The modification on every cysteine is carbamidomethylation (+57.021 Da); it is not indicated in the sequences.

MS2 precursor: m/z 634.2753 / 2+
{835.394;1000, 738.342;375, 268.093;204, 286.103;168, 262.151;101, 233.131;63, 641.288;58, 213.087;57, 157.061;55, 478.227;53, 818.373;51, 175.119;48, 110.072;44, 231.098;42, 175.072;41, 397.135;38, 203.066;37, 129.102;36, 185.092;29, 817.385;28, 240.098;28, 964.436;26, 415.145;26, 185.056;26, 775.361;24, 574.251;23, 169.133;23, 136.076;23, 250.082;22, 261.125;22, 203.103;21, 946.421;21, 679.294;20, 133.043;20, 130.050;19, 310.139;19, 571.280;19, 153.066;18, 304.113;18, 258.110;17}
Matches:
* DSTEPPYSESR: almost certain, 99%
Mods: none; Formula: C52H78N14O23; Calculated mass: 1266.5364 Da; Explained intensity: 79%; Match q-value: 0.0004; Termini: one end was not made by the enzyme; Residues the ladder does not order: D1-S2, S8-E9
Explained peaks:
| m/z | ion |
|---|---|
| 175.12 | y1 +R |
| 262.15 | y2 +S |
| 478.23 | y4 +SE |
| 641.29 | y5 +Y |
| 738.34 | y6 +P |
| 835.39 | y7 +P |
| 964.44 | y8 +E |
| 203.07 | b2 +DS |
| 304.11 | b3 +T |
| 817.39 | y7-18 |
| 818.37 | y7-17 |
| 946.42 | y8-18 |
| 185.06 | b2-18 |
| 286.10 | b3-18 |
| 415.15 | b4-18 |
| 175.07 | a2 |
| 203.10 | TE-28 internal |
| 213.09 | TE-18 internal |
| 231.10 | TE internal |
| 233.13 | PY-28 internal |
| 261.13 | PY internal |
| 574.25 | PPYSE internal |
| 136.08 | Y immonium |

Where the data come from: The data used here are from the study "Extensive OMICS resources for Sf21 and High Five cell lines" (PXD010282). The study's record names Spodoptera frugiperda and Trichoplusia ni. Sample conditions: strain: Sf21; material: cells; extract: tryptic peptides, high pH reversed-phase prefractionated; method: MaxQuant Andromeda peak list, HCD FTMS. Digestion enzyme: trypsin. Fragment peaks have been charge-reduced to 1+ wherever their charge could be determined.